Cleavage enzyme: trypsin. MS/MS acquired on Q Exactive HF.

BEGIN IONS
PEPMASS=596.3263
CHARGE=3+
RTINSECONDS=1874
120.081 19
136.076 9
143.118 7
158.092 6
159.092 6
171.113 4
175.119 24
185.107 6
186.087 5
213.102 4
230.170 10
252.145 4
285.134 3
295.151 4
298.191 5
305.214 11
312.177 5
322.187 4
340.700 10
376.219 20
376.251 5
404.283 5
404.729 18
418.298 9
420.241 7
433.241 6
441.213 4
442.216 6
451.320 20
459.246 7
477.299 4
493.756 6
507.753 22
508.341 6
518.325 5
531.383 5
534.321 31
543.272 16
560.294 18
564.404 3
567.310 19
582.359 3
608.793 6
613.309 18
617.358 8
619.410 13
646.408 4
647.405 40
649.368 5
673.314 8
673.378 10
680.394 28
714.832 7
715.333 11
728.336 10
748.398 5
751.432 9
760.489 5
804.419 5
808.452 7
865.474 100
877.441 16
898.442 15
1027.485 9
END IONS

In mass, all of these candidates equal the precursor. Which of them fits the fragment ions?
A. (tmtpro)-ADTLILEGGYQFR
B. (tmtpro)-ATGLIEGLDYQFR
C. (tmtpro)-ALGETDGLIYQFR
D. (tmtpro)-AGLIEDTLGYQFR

Answer: B ((tmtpro)-ATGLIEGLDYQFR). Series b and y, matched ions: 4 for A, 11 for B, 5 for C and 4 for D.

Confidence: 0.99
Assigned peaks: 175.12 -> y1 | 322.19 -> y2 | 613.31 -> y4 | 728.34 -> y5 | 898.44 -> y7 | 1027.49 -> y8 | 376.25 -> b1 | 477.30 -> b2 | 534.32 -> b3 | 647.41 -> b4 | 760.49 -> b5 | 158.09 -> y1-NH3 | 441.21 -> y7-NH3++ | 619.41 -> a4 | 120.08 -> imm. F | 136.08 -> imm. Y | 305.21 -> intact tag